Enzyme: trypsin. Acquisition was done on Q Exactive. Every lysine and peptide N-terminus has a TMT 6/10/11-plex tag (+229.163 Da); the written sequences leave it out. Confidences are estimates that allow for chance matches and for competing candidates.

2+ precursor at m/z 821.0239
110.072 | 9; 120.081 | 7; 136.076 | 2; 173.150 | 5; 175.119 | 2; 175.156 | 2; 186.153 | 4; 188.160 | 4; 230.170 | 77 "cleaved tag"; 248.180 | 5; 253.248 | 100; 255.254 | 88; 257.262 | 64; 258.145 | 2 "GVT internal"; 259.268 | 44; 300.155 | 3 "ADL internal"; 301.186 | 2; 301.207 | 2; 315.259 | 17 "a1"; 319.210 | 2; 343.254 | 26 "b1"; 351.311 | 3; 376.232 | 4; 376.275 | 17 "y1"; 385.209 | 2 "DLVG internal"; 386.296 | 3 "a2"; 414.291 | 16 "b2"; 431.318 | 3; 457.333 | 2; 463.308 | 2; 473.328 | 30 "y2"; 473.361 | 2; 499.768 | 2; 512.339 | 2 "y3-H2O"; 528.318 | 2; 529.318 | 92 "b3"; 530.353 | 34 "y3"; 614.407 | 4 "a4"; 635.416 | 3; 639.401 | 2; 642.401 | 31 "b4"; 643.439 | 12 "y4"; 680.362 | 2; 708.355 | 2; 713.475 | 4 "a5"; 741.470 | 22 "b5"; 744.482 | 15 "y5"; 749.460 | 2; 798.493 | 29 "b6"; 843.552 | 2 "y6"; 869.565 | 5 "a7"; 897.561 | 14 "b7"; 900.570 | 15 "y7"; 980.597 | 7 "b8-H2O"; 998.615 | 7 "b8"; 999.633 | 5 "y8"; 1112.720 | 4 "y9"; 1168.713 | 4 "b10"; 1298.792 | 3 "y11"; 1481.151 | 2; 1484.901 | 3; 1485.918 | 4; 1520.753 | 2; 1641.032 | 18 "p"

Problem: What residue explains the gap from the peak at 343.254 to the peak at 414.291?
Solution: A residue mass of 71.037, that of alanine (A), matches the observed gap of 71.037.

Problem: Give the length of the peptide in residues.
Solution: 12 residues long.

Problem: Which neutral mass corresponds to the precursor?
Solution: Subtract 1.00728 from the m/z and multiply the result by 2: 1640.033 Da.

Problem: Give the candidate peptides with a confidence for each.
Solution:
1. LADLVGVTLGPK, firm

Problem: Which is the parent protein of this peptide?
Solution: RuBisCO large subunit-binding protein subunit beta, chloroplastic (P08927, Pisum sativum), residues 72 to 83; number of other genes with the same peptide: 1.

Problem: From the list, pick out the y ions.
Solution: y1, y2, y3, y4, y5, y6, y7, y8, y9 and y11.

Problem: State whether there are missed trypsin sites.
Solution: No missed sites.

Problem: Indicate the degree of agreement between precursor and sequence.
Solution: Against the calculated m/z of 821.0212, the error is +3.3 ppm.